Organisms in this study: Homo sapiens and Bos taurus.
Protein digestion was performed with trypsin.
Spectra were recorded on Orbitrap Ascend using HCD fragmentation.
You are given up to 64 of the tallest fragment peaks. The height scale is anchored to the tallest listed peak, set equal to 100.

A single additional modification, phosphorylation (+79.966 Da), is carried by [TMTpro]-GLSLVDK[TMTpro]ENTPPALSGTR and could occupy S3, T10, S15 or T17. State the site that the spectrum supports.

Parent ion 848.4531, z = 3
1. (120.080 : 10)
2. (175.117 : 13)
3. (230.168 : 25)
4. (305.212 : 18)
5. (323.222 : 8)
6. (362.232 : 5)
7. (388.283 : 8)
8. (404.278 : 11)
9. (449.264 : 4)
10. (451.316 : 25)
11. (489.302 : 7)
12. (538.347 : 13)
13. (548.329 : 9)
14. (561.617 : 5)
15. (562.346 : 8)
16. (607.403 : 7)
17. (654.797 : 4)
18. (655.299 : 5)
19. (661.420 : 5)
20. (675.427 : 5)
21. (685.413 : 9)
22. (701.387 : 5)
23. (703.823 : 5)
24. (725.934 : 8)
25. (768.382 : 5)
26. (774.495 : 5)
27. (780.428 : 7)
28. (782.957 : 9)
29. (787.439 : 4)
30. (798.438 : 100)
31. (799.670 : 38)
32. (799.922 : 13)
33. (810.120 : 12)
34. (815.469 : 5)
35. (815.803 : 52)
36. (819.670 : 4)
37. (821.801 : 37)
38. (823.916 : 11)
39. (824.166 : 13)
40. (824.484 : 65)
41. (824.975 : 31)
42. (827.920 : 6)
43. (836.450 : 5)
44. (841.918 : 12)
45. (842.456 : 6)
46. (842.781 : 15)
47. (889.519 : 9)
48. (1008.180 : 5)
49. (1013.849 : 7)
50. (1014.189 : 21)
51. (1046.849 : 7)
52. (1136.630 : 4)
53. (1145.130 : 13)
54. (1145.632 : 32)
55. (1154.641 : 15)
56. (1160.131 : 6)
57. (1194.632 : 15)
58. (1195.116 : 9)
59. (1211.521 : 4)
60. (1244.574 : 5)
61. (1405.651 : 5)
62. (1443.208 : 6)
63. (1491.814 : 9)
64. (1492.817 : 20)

The ions y7 at 701.387 and y8 at 798.438 fit T10 and not S15. The modification must be on T10, not on S3, to fit b3 at 562.346, b9 2+ at 782.957 and b6 at 889.519. y7 at 701.387 and y8 at 798.438: consistent with T10, not with T17. Modified at T10: [TMTpro]-GLSLVDK[TMTpro]ENT[Phospho]PPALSGTR.

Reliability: very strong, 99%
Ions assigned:
mz,ion
175.12,y1
305.21,whole tag
362.23,b1
562.35,b3
661.42,b7 2+
675.43,b4
701.39,y7
725.93,b8 2+
774.50,b5
780.43,y8-H2O
782.96,b9 2+
798.44,y8
827.92,y12 2+
836.45,y13-H3PO4 2+
842.46,prec-H2O 3+
842.78,prec-NH3 3+
889.52,b6